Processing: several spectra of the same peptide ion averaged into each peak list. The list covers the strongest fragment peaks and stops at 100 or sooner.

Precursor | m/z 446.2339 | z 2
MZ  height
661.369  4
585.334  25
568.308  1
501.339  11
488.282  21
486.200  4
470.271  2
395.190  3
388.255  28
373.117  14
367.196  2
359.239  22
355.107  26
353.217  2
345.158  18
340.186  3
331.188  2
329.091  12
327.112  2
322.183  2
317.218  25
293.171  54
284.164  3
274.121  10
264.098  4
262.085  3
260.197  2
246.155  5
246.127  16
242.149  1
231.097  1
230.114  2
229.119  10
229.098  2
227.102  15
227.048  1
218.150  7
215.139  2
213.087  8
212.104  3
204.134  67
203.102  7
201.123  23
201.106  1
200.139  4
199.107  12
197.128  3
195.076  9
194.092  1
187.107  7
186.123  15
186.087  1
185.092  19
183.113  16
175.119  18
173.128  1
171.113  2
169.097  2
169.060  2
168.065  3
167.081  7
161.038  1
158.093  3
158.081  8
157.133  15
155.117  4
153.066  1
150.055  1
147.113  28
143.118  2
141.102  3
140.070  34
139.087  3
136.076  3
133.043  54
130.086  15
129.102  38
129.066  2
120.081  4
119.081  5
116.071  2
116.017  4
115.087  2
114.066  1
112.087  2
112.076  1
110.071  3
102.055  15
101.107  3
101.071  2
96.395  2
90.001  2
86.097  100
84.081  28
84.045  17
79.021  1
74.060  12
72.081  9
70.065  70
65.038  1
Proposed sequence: ETC(+57.02)LALGK
Chance of being right: 99%
Mods: carbamidomethylation on C3; Elemental formula: C37H66N10O13S; Bond coverage: 6 of 7; From protein: Nickel import ATP-binding protein NikD (nikD, P33593); Protein's organism: Escherichia coli; Stretches of unproven order: E1-T2
Peak labels: 74.06 is immonium T, 84.05 is immonium E-H2O, 84.08 is immonium K-NH3, 86.10 is immonium L/I, 101.11 is immonium K, 102.06 is a1, 129.10 is y1-H2O, 130.09 is y1-NH3, 133.04 is immonium C(cam), 147.11 is y1, 186.12 is y2-H2O, 187.11 is y2-NH3, 203.10 is a2, 204.13 is y2, 213.09 is b2-H2O, 231.10 is b2, 242.15 is int. ALG, 317.22 is y3, 331.19 is y6(2+), 345.16 is int. C(+57.02)LA, 373.12 is b3-H2O, 388.26 is y4, 486.20 is b4-H2O, 501.34 is y5, 661.37 is y6

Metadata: The specimen is from Escherichia coli. Ion dissociation was performed by HCD.